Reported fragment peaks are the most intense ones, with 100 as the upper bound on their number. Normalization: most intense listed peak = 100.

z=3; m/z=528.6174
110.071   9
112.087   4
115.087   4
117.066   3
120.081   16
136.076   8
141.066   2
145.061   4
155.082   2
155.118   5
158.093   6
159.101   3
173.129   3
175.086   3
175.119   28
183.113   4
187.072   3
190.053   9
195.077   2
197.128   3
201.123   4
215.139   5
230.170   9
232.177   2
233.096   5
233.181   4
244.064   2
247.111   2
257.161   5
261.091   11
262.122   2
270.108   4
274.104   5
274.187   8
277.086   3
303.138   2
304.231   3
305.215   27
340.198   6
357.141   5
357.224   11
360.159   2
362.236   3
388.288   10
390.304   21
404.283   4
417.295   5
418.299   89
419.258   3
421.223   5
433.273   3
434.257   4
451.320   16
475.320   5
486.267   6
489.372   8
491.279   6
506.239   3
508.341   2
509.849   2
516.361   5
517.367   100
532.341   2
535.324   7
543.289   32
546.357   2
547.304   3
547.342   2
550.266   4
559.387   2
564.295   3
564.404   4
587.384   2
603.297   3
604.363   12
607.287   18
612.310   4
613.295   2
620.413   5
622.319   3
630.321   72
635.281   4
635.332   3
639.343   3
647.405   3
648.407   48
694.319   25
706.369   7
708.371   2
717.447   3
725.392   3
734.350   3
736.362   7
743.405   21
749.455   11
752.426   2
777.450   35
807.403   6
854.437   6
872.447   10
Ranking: {"[TMTpro]-LVMELSGEM[Oxidation]VR": "99%"}
Modified residues: a TMTpro tag on the N-terminus and oxidation on M9
Formula: C61[13C]7H119N15[15N]2O21S2
Monoisotopic mass: 1582.8383 Da
Backbone bonds with an ion: 10 of 10
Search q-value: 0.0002
Taxon: Homo sapiens
Stretches of unproven order: none
Fragment matches: [(175.119, "y1"), (274.187, "y2"), (421.223, "y3"), (550.266, "y4"), (607.287, "y5"), (694.319, "y6"), (807.403, "y7"), (418.299, "b1"), (517.367, "b2"), (648.407, "b3"), (777.450, "b4"), (158.093, "y1-NH3"), (257.161, "y2-NH3"), (357.224, "y3-CH4SO"), (486.267, "y4-CH4SO"), (543.289, "y5-CH4SO"), (630.321, "y6-CH4SO"), (743.405, "y7-CH4SO"), (872.447, "y8-CH4SO"), (390.304, "a1"), (489.372, "a2"), (620.413, "a3"), (749.455, "a4"), (117.066, "internal-SG-CO"), (145.061, "internal-SG"), (173.129, "internal-LS-CO"), (183.113, "internal-LS-H2O"), (187.072, "internal-GE"), (201.123, "internal-LS"), (233.096, "internal-ME-CO"), (247.111, "internal-M[Oxidation]V"), (261.091, "internal-ME"), (274.104, "internal-SGE"), (277.086, "internal-EM[Oxidation]"), (360.159, "internal-VME"), (112.087, "immonium R-NH3"), (305.215, "cleaved tag")]

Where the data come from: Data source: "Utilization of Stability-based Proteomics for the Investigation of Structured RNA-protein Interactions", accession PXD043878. The sample under study is from Homo sapiens. The sample: strain: LNCaP; material: nuclear lysate. Enzymatic digestion was performed using trypsin. Spectra were recorded on Orbitrap Exploris 480 using HCD fragmentation.